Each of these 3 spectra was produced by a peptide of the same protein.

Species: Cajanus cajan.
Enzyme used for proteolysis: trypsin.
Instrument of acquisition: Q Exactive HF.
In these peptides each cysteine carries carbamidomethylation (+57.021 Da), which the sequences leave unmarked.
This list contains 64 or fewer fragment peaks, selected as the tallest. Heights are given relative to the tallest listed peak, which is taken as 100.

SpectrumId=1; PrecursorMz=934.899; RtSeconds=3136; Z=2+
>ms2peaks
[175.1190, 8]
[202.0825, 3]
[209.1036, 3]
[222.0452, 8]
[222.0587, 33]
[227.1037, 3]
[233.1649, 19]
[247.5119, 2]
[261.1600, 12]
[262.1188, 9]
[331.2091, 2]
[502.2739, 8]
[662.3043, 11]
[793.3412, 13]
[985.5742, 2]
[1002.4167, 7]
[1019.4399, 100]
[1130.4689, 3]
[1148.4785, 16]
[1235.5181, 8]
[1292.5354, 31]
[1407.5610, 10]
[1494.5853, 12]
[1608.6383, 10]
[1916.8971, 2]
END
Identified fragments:
y1 +R	175.1190
y3 +GV	331.2091
y5 +GN	502.2739
y6 +C	662.3043
y7 +M	793.3412
y9 +PE	1019.4399
y10 +E	1148.4785
y11 +S	1235.5181
y12 +G	1292.5354
y13 +D	1407.5610
y14 +S	1494.5853
y15 +N	1608.6383
b2 +IF	261.1600
y9-NH3	1002.4167
y10-H2O	1130.4689
a2	233.1649
int. NS	202.0825
int. EP	227.1037
int. FN	262.1188
Sequence: IFNSDGSEPEMCGNGVR 0.99

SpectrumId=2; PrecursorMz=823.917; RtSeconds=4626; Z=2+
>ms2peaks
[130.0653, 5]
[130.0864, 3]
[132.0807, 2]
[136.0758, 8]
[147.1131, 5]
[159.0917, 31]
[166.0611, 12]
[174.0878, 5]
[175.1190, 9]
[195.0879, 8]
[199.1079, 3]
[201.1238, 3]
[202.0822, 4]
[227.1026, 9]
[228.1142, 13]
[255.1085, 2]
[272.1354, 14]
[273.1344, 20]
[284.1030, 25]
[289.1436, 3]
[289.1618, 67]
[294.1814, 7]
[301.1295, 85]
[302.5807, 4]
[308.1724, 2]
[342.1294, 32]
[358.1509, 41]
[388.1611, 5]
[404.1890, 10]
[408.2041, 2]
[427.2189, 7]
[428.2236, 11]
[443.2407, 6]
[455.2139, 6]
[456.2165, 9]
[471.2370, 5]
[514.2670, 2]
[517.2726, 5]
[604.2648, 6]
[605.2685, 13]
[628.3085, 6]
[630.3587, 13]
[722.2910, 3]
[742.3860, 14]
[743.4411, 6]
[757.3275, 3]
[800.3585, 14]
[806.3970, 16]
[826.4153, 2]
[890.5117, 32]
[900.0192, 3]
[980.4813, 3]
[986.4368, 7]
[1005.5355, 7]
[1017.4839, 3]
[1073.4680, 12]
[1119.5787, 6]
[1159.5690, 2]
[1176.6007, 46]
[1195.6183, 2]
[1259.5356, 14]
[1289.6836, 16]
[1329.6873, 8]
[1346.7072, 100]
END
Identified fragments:
y1 +R	175.1190
y2 +N	289.1618
y3 +D	404.1890
y4 +I	517.2726
y5 +L	630.3587
y6 +I	743.4411
y7 +F	890.5117
y8 +D	1005.5355
y9 +N	1119.5787
y10 +G	1176.6007
y11 +I	1289.6836
y12 +G	1346.7072
y13²⁺ +H	742.3860
b2 +YH	301.1295
b3 +G	358.1509
b4 +I	471.2370
b7 +GND	757.3275
b9 +FI	1017.4839
y2-NH3	272.1354
y10-NH3	1159.5690
y12-NH3	1329.6873
a2	273.1344
a4	443.2407
int. HG	195.0879
int. HGI	308.1724
imm(Y)	136.0758
Sequence: YHGIGNDFILIDNR 0.99
Probable second peptide in the scan: NSWGESWGDNGYFK, charge 2, m/z 823.85; its peaks: y1 147.1131, b2 202.0822, y2 294.1814, b3 388.1611, y4 514.2670, y5 628.3085, y7 800.3585, y8 986.4368, y9 1073.4680, y11 1259.5356

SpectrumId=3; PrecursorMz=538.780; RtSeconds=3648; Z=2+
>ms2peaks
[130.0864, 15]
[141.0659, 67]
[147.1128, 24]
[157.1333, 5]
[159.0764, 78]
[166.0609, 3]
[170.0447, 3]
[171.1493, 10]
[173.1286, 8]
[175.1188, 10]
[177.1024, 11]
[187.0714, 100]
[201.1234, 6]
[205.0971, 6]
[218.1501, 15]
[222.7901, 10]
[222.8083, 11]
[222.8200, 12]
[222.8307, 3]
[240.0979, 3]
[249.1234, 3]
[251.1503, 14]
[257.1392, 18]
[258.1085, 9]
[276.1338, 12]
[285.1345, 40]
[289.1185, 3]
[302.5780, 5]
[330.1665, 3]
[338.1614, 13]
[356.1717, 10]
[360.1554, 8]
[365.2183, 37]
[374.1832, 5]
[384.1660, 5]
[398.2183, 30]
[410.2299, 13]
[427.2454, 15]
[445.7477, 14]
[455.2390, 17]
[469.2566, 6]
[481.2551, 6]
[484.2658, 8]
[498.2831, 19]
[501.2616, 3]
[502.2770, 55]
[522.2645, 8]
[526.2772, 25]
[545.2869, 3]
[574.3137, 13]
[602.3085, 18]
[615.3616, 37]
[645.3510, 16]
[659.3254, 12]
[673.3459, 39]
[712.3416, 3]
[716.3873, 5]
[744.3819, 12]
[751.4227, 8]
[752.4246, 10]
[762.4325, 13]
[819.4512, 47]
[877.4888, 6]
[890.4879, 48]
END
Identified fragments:
y1 +K	147.1128
y2 +A	218.1501
y3 +F	365.2183
y4 +H	502.2770
y5 +L	615.3616
y6 +F	762.4325
y7 +G	819.4512
y7²⁺	410.2299
y8 +A	890.4879
y8²⁺	445.7477
b2 +GE	187.0714
b3 +A	258.1085
b7	712.3416
y1-NH3	130.0864
y2-NH3	201.1234
y4-H2O	484.2658
y9-H2O²⁺	501.2616
b3-H2O	240.0979
a2	159.0764
int. GF-CO	177.1024
int. GF	205.0971
int. LH	251.1503
int. HF-CO	257.1392
int. AGF	276.1338
int. HF	285.1345
int. HFA	356.1717
int. FLH	398.2183
int. GFLH	455.2390
int. LHFA	469.2566
int. FLHF	545.2869
Sequence: GEAGFLHFAK 0.99

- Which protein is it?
  diaminopimelate epimerase (KK1_010037, A0A151TUP8).

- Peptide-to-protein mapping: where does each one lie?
  GEAGFLHFAK (71-80), YHGIGNDFILIDNR (81-94), IFNSDGSEPEMCGNGVR (137-153).

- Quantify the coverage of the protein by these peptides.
  Sequence coverage is 11% (41 of 360 residues).